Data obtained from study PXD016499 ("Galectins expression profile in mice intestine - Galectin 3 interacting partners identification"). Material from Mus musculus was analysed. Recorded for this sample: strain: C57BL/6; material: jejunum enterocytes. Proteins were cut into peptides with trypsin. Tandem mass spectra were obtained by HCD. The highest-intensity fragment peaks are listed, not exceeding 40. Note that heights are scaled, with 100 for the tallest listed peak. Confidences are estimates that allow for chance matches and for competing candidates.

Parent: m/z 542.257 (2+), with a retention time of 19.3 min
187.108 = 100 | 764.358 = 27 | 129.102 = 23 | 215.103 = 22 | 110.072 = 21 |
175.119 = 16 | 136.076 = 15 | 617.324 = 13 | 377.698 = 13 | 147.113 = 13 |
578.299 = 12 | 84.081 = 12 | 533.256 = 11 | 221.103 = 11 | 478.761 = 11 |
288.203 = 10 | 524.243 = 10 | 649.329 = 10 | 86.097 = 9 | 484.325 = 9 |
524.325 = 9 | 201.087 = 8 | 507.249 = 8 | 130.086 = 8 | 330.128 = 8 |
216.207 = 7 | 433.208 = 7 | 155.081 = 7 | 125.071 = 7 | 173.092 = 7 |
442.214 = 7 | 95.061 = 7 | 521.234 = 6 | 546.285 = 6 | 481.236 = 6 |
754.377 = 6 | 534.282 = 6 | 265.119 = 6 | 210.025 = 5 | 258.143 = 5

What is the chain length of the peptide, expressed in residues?
Residues: 9.

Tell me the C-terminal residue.
R = arginine.

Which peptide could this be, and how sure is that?
AEEHAEELR
Posterior probability: 99%
Also possible: none

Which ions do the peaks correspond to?
86.097 Imm-L/I, 110.072 Imm-H, 173.092 a2, 175.119 y1, 201.087 b2, 288.203 y2, 330.128 b3, 377.698 y6++, 433.208 y7-H2O++, 442.214 y7++, 533.256 precursor-H2O++, 546.285 y4, 617.324 y5, 754.377 y6